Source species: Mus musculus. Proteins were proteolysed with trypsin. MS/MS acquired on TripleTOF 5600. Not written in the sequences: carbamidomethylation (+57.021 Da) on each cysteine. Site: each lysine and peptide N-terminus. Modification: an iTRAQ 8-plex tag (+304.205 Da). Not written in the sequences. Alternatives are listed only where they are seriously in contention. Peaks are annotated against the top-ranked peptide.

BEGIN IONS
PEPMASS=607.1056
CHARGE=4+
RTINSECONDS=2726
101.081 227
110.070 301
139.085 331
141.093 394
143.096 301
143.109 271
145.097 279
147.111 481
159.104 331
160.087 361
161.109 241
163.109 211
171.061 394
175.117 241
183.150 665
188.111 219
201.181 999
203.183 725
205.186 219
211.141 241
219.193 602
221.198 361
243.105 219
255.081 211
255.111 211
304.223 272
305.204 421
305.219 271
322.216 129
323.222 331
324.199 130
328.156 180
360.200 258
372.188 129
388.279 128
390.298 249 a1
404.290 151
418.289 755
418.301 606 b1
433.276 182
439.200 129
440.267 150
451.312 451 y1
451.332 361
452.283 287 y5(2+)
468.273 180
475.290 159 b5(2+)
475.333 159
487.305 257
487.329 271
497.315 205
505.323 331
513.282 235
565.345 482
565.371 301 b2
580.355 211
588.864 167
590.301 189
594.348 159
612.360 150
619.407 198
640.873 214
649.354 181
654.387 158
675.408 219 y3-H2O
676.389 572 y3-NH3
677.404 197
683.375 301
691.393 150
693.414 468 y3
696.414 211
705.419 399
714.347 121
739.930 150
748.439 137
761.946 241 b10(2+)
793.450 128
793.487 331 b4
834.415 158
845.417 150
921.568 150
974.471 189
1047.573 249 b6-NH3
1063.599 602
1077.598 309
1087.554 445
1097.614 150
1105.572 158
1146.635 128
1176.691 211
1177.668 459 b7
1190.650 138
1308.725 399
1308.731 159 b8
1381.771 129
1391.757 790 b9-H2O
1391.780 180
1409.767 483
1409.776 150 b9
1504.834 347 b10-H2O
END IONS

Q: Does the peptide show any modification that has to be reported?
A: None to report.

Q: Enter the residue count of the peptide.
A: Length: 15 residues.

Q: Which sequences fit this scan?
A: LFLDRDLMTLPIQNK (confidence 99%)

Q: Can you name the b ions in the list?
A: b1, b2, b4, b5, b7, b8, b9 and b10.